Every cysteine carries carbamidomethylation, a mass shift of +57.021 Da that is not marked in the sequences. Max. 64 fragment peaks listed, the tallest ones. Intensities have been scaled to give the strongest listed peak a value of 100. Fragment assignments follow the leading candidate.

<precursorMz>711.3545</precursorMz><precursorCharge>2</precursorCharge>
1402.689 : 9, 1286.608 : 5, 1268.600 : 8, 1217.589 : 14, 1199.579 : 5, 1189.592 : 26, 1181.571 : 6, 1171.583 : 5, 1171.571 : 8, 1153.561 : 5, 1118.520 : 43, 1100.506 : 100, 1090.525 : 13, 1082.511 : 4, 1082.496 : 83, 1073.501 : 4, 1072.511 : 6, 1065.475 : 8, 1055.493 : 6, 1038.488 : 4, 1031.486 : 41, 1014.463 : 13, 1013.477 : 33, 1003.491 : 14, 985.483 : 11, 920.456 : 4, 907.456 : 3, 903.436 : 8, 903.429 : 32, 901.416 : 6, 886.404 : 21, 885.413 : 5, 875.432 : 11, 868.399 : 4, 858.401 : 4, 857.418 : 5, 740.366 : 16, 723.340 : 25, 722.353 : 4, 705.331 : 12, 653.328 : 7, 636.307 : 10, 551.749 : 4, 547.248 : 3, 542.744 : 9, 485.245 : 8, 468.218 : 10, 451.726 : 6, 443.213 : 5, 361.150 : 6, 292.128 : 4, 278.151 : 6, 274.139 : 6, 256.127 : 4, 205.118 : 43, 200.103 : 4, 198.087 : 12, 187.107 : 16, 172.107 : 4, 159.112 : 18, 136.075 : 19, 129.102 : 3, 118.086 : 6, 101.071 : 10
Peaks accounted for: {"118.086": "y1 +V", "205.118": "y2 +S", "200.103": "b2 +QA", "485.245": "b4 +ER", "653.328": "b6 +PA", "740.366": "b7 +S", "903.429": "b8 +Y", "1031.486": "b9 +Q", "1118.520": "b10 +S", "1217.589": "b11 +V", "187.107": "y2-H2O", "468.218": "b4-NH3", "636.307": "b6-NH3", "722.353": "b7-H2O", "723.340": "b7-NH3", "885.413": "b8-H2O", "886.404": "b8-NH3", "443.213": "b8-H2O++", "1013.477": "b9-H2O", "1014.463": "b9-NH3", "1100.506": "b10-H2O", "1199.579": "b11-H2O", "1286.608": "b12-H2O", "101.071": "a1", "172.107": "a2", "875.432": "a8", "1003.491": "a9", "1090.525": "a10", "1189.592": "a11", "256.127": "PAS internal", "274.139": "SVS internal", "292.128": "YQ internal", "547.248": "PASYQ internal", "136.075": "Imm-Y"}
Candidate sequences:
1. QAERPASYQSVSV: secure, 99%
Mods: none; Molecular formula: C60H96N18O22; Monoisotopic mass: 1420.6947 Da; Precursor error: -0.1 ppm; Intensity explained: 68%; Cleavages seen: 9 of 12; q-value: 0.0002; Residues whose order the peaks leave open: Q1-A2, E3-R4, P5-A6

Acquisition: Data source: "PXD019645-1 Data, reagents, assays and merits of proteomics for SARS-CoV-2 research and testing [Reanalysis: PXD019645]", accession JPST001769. Digestion protease: trypsin. MS/MS acquired on Orbitrap Fusion Lumos.